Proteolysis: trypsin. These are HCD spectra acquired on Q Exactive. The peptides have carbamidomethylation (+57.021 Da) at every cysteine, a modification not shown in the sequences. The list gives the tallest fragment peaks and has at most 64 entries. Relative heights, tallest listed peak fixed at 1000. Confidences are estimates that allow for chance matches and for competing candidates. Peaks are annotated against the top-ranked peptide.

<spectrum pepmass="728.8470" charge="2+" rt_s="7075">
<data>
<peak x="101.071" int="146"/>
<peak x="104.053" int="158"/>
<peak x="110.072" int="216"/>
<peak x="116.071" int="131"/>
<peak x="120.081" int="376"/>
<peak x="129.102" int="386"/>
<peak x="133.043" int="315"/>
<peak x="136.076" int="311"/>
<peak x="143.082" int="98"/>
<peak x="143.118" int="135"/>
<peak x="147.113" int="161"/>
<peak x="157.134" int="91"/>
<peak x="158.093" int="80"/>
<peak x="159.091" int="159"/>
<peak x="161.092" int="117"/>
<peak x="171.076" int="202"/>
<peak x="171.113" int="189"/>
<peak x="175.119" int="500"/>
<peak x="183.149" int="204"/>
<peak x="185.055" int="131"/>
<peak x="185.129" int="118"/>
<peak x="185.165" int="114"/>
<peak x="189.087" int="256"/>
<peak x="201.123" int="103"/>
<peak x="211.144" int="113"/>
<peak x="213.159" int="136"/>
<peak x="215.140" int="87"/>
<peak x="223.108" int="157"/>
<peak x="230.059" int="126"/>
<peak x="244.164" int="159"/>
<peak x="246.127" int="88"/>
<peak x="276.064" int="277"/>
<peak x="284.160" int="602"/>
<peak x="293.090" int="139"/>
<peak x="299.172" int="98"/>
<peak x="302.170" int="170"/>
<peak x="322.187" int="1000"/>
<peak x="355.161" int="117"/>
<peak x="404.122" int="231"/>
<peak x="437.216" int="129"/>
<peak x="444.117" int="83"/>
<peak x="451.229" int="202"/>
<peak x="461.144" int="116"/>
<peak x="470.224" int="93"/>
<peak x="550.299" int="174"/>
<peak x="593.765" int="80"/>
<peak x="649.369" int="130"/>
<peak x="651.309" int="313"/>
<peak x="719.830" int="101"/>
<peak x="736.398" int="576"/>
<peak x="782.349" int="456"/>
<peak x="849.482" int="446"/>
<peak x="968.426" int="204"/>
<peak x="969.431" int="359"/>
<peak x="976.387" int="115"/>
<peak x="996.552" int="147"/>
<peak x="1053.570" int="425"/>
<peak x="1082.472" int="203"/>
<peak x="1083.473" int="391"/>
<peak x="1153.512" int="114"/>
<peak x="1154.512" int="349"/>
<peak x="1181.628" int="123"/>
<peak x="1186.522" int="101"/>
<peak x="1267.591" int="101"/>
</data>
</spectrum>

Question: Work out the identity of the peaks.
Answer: 175.119 (y(1)), 322.187 (y(2)), 437.216 (y(3)), 550.299 (y(4)), 649.369 (y(5)), 736.398 (y(6)), 849.482 (y(7)), 996.552 (y(8)), 1053.570 (y(9)), 1181.628 (y(10)), 276.064 (b(2)), 404.122 (b(3)), 461.144 (b(4)), 158.093 (y(1)-17), 444.117 (b(4)-17), 133.043 (a(1)), 101.071 (imm Q), 120.081 (imm F)

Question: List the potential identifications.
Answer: CDQGFISVLDFR, 99%

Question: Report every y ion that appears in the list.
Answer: y1, y2, y3, y4, y5, y6, y7, y8, y9 and y10.

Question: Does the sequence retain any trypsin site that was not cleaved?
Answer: No site was missed.

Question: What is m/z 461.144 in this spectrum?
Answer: m/z 461.144 corresponds to b(4), i.e. the first 4 residues (CDQG), charge 1+.